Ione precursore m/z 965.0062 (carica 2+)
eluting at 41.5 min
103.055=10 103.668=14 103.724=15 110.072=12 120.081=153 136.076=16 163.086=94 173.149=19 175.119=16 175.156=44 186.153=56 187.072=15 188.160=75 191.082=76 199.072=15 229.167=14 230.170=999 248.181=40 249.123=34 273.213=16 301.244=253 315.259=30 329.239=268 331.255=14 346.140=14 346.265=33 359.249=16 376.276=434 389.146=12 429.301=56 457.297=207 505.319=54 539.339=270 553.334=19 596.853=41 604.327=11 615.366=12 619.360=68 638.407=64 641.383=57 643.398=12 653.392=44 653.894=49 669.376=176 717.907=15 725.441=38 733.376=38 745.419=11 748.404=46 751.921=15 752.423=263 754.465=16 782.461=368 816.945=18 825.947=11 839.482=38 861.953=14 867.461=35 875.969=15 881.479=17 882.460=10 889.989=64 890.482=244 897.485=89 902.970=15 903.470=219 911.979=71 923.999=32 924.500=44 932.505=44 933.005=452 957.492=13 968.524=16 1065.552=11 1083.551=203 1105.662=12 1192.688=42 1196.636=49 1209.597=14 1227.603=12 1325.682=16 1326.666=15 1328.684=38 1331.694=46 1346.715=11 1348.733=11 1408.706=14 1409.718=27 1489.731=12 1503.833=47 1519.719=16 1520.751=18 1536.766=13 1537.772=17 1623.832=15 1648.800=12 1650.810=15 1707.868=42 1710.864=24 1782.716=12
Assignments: Imm-Y (136.076), cleaved tag (230.170), a1 (301.244), b1 (329.239), y1-NH3 (359.249), y1 (376.276), a2 (429.301), b2 (457.297), y2 (539.339), b3 (604.327), y3 (638.407), b4-CH4SO (669.376), y4 (725.441), b4 (733.376), y5 (782.461), b6-CH4SO (839.482), y6 (897.485), precursor-CH4SO++ (933.005), b7-CH4SO (968.524), y8 (1083.551), y9 (1196.636), b10-CH4SO (1227.603), y10 (1325.682), b11-CH4SO (1326.666), b12-CH4SO (1489.731), y12-CH4SO (1536.766), y12-CH4SO isotope (1537.772)
Peptide matches:
1) (tmt)-VQM(ox)ELGEDGSVYK(tmt) [0.99]
Mods: a TMT 6/10/11-plex tag on the N-terminus, oxidation on M3 and a TMT 6/10/11-plex tag on K13; Precursor mass error: +0.6 ppm; Taxon: Mus musculus; Order not fixed by the main ion series: G6-E7

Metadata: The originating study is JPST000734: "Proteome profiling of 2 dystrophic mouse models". Source species: Mus musculus. Conditions of this sample: strain: C57BL/6 background; material: tibialis anterior muscle; health: mixed: healthy and Duchenne muscular dystrophy models; time: 16 weeks of age; multiplexed genotypes: wild type, mdx, mdx52 (3 mice each); fraction: IEF fraction 26. Cleaved with trypsin. These are HCD spectra acquired on Q Exactive.